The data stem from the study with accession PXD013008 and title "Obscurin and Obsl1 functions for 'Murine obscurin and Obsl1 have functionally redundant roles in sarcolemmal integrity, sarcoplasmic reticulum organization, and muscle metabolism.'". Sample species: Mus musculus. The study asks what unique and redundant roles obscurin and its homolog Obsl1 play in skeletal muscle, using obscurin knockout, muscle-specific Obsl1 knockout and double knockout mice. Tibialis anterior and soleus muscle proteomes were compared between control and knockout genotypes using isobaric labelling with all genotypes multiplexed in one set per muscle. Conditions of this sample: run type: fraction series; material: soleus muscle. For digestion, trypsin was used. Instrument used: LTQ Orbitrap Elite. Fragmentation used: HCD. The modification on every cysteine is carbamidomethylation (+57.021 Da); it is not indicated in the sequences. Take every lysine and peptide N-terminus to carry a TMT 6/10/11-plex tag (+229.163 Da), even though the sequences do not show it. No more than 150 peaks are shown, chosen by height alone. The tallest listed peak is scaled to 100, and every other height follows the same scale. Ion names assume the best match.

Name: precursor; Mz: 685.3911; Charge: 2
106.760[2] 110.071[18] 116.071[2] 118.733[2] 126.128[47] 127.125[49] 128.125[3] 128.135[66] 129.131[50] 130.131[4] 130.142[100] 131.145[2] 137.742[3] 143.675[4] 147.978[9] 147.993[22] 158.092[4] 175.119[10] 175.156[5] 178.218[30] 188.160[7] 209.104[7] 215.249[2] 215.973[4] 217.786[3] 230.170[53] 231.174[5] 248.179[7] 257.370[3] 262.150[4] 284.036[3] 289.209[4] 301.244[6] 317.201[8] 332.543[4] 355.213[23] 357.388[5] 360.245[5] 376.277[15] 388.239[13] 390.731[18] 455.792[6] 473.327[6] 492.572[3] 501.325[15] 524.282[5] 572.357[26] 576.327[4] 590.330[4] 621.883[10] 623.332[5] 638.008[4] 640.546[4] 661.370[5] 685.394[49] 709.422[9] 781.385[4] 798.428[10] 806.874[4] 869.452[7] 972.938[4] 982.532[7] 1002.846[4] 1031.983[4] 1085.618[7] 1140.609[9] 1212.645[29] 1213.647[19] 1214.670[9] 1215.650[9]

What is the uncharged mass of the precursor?
M = (m/z − 1.00728) × 2 = 1368.768 Da.

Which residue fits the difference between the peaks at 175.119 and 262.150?
The two peaks differ by 87.031; this matches serine (S), residue mass 87.032.

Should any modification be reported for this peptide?
No modifications to list.

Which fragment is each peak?
ion	m/z
y(1) +R	175.119
y(2) +S	262.150
y(5) +LQS	590.330
y(6) +A	661.370
y(7) +H	798.428
y(8) +A	869.452
y(9) +L	982.532
b(1) +S	317.201
b(2) +A	388.239
b(3) +L	501.325
b(4) +A	572.357
b(5) +H	709.422
b(5)^2+	355.213
b(6)^2+ +A	390.731
y(1)-17	158.092
y(7)-17	781.385
a(1)	289.209
a(2)	360.245
a(3)	473.327
p^2+	685.394
imm H	110.071
tag ion	230.170
tag reporter	126.128
tag reporter	127.125
tag reporter	128.125
tag reporter	128.135
tag reporter	129.131
tag reporter	130.131
tag reporter	130.142
tag reporter	131.145
tag ion isotope	231.174

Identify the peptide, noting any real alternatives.
SALAHALQSSR
Posterior probability: 0.99
Close rivals: none

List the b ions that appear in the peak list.
b1, b2, b3, b4, b5 and b6.

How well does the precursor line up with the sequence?
The theoretical value, m/z 685.3911, yields a relative error of 0.0 ppm.